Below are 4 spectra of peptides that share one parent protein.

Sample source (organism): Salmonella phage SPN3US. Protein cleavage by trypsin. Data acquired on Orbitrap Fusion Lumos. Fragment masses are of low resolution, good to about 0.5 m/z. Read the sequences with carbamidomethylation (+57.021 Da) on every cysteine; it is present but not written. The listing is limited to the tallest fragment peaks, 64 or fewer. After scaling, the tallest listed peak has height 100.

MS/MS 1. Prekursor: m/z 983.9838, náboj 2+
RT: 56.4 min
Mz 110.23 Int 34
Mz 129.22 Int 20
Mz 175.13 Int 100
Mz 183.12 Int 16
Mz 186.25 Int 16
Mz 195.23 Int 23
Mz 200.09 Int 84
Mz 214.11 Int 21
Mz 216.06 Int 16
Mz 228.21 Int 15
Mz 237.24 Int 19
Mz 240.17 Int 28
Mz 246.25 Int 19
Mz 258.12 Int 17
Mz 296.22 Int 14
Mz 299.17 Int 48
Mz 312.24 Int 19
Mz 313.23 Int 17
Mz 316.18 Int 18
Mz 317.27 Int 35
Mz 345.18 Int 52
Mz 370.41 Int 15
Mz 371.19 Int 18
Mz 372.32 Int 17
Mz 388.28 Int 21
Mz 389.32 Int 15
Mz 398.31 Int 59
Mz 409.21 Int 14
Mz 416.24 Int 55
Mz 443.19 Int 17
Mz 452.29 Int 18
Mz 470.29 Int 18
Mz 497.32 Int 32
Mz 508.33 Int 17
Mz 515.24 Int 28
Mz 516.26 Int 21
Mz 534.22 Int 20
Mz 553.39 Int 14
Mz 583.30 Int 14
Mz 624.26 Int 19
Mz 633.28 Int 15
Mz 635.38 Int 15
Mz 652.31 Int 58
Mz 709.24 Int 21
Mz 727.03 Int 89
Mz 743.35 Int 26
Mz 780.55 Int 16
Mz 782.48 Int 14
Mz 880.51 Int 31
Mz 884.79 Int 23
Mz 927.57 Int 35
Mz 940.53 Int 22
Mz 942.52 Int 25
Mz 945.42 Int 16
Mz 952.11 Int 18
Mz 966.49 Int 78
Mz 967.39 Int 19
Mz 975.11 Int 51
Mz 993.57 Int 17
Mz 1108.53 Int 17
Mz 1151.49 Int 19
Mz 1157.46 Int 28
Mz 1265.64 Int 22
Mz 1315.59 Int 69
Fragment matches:
110.23	imm H
175.13	y1
216.06	b3
258.12	y2-H2O
299.17	b4-H2O
317.27	b4
388.28	a5
416.24	b5
443.19	y4-H2O
497.32	b6-H2O
515.24	b6
624.26	a7
633.28	y6
652.31	b7
709.24	b8
727.03	y13 2+
927.57	y8
975.11	precursor-H2O 2+
1157.46	y10
1315.59	y12
Top hit: TGGTVVHGTTEFFATNATR
Reliability: 0.99

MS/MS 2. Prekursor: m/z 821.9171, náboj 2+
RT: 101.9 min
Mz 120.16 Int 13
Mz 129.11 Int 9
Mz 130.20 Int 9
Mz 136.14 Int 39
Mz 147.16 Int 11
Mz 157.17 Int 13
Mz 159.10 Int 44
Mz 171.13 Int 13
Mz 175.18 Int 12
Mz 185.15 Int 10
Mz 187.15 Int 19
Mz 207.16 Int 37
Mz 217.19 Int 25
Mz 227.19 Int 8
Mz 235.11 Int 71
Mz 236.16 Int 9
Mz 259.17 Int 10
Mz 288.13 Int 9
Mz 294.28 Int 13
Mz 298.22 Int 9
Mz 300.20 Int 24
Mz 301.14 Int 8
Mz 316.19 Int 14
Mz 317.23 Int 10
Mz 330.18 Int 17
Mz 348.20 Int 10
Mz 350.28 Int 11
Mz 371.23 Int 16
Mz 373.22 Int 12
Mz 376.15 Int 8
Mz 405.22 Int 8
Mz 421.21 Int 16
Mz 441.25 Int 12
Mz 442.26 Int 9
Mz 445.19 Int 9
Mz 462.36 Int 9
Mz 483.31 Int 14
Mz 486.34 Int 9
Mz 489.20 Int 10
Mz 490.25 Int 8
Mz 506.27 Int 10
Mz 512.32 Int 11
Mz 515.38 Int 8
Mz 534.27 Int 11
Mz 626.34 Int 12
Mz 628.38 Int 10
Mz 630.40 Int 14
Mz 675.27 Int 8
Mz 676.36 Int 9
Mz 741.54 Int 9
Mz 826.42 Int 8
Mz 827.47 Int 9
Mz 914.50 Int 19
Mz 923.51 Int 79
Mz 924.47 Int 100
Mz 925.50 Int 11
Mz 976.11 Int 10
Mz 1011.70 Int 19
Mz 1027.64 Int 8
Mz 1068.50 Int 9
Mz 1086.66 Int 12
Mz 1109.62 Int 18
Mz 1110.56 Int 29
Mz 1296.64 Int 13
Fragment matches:
120.16	imm F
129.11	y1-H2O
147.16	y1
159.10	imm W
207.16	a2
217.19	b2-H2O
235.11	b2
294.28	y2
330.18	b3-H2O
348.20	b3
405.22	b4
441.25	y3
462.36	y8 2+
506.27	a5
512.32	y4
534.27	b5
626.34	y5
826.42	y7
923.51	y8
1109.62	y9
Top hit: YALGEWPSLNAFFK
Reliability: 0.99

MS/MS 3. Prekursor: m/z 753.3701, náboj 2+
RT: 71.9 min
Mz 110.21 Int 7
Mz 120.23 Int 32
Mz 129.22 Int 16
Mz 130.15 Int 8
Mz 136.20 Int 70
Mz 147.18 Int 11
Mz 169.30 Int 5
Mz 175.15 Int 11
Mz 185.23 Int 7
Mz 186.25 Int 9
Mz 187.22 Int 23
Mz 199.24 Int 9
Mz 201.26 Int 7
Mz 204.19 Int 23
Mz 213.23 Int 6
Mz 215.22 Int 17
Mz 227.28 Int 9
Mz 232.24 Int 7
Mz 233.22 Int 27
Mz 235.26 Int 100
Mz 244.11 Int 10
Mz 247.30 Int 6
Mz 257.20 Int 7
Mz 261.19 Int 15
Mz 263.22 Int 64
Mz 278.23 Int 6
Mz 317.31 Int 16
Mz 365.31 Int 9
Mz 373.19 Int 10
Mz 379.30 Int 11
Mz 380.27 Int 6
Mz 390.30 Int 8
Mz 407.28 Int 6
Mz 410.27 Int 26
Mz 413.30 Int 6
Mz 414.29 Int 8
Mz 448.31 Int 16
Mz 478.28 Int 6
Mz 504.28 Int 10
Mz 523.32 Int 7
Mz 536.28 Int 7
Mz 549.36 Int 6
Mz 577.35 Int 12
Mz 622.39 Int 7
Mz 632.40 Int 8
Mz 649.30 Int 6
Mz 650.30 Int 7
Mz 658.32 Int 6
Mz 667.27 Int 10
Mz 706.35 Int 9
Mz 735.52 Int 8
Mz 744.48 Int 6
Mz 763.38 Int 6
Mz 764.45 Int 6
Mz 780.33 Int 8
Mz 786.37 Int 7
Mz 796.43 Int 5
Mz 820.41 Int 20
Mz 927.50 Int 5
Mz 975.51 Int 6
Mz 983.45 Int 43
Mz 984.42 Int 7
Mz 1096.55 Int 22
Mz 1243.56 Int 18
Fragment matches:
120.23	imm F
129.22	y1-H2O
147.18	y1
186.25	y2-H2O
187.22	y2-NH3
204.19	y2
235.26	a2
263.22	b2
317.31	y3
410.27	b3
448.31	y4
523.32	b4
577.35	y5
622.39	y10 2+
658.32	a5
706.35	y6
744.48	precursor-H2O 2+
820.41	y7
983.45	y8
984.42	y8 iso1
1096.55	y9
1243.56	y10
Top hit: YVFLYNEEMIGK
Reliability: 0.99

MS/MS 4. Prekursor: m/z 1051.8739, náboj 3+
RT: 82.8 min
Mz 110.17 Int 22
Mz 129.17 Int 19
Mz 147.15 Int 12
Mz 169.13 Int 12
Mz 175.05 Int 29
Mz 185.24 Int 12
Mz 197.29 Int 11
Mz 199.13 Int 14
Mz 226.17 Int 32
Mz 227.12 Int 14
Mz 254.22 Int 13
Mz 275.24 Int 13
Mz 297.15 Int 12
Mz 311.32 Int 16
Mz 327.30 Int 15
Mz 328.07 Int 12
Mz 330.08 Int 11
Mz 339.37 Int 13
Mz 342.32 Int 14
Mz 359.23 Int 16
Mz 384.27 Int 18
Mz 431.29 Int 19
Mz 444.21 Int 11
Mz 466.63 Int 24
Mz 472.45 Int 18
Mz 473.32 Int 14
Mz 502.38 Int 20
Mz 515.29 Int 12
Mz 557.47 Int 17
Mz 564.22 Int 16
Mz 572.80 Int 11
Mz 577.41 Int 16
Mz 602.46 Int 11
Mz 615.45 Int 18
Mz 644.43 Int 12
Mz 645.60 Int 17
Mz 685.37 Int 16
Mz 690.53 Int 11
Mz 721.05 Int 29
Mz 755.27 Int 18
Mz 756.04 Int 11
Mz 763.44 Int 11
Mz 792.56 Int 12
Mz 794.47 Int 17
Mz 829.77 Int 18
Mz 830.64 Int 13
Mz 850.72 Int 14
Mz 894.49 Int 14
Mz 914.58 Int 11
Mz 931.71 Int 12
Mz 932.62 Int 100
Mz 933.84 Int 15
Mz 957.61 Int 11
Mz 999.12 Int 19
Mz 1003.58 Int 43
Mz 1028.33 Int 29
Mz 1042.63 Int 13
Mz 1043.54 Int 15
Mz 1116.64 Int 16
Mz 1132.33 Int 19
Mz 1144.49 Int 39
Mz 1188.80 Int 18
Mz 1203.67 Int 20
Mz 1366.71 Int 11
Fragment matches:
175.05	y1
339.37	y5 2+
431.29	a4
502.38	y9 2+
564.22	y4
572.80	b10 2+
602.46	y11 2+
615.45	b5
685.37	b12 2+
721.05	b13 2+
794.47	b14 2+
894.49	b16 2+
914.58	y8-H2O
932.62	y8
1003.58	y9
1043.54	b9
1116.64	y10
1144.49	b10
1203.67	y11 or b22 2+
1366.71	y12
Top hit: MTLLRPESDTPQAM[+15.9949]LSYSLAPSALFNKR
Reliability: 0.99

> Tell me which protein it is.
Uncharacterized protein (SPN3US_0099, G5DEJ2).

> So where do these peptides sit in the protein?
YVFLYNEEMIGK (22-33), TGGTVVHGTTEFFATNATR (49-67), MTLLRPESDTPQAMLSYSLAPSALFNKR (171-198), YALGEWPSLNAFFK (212-225).

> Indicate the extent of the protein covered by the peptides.
Covered: 73 of 252 residues = 29%.